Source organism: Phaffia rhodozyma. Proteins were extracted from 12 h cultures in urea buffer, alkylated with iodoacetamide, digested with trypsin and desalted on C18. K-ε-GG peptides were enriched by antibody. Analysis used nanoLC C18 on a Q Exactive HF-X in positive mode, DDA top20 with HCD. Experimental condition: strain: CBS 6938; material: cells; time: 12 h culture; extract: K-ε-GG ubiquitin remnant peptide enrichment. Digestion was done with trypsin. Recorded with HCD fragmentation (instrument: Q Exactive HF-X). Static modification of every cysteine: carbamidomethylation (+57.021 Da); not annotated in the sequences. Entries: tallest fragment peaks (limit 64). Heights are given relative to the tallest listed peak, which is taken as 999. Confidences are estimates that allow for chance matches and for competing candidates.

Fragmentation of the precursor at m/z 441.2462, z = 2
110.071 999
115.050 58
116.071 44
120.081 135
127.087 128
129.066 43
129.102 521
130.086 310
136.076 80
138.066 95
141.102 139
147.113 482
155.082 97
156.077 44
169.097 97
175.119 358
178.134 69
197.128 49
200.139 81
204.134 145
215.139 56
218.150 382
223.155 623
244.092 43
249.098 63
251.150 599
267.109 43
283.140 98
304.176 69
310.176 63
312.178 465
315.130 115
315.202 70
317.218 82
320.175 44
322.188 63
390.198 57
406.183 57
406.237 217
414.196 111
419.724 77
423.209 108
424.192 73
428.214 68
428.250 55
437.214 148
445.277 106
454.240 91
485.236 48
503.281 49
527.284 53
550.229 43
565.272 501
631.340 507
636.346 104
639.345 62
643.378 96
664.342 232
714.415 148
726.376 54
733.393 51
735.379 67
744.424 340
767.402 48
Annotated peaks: 110.071 imm H, 129.102 y1-18, 130.086 y1-17, 147.113 y1, 200.139 y2-18, 218.150 y2, 223.155 a2, 244.092 internal DQ, 251.150 b2, 283.140 b5(2+), 304.176 b3-18, 315.130 internal ADQ, 317.218 y3, 322.188 b3, 414.196 internal ADQV, 428.214 internal LADQ, 428.250 y4-17, 437.214 b4, 445.277 y4, 565.272 b5, 631.340 y6, 636.346 a6, 664.342 b6, 735.379 b7, 744.424 y7
First choice: HLADQVAK, very strong, 99%
Modified residues: none
Formula: C38H64N12O12
Mass error: +1.3 ppm
Bonds covered: 7 of 7
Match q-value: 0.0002
Species: Phaffia rhodozyma
Measured neutral mass: 880.478 Da
Order not shown by the fragments: none